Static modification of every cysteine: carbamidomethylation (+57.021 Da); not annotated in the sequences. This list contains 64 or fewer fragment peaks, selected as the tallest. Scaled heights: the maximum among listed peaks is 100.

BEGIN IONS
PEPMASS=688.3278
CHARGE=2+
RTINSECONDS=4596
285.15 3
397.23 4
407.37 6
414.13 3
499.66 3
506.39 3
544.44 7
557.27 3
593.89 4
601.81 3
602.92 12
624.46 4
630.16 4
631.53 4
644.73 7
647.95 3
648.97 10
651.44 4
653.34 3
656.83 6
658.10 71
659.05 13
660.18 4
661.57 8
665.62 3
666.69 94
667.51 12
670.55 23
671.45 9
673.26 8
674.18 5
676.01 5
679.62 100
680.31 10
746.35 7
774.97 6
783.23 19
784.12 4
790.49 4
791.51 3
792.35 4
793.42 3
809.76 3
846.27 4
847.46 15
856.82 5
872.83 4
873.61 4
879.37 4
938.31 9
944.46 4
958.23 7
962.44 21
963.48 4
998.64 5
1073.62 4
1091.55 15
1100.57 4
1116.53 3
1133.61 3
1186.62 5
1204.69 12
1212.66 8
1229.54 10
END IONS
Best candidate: [Carbamyl]-QLEDTSDHFLK 85%
Modifications: carbamylation on the N-terminus
Chemical formula: C59H90N16O22
Taxon: Bacillus subtilis
Neutral mass: 1374.641 Da
Peak annotations: prec-H2O²⁺ 679.62 | y8 962.44 | y9 1091.55 | y7 847.46 | y10²⁺ 602.92 | y10 1204.69 | prec-NH3²⁺ 680.31 | b10 1229.54 | y4 544.44 | y6 746.35 | y3 407.37 | y10-H2O 1186.62 | y8 13C 963.48 | y8-H2O 944.46 | b3-NH3 397.23 | b2 285.15 | b9 1116.53 | b3 414.13

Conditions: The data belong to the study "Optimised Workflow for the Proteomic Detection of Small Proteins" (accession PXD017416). This sample is of Bacillus subtilis subsp. subtilis str. 168 origin. The sample: strain: 168 trp+; material: cells; extract: Lys-C digest; method: LTQ Orbitrap Elite, CID. Fragmentation method: CID. The fragment scans are low resolution (about ±0.5 m/z).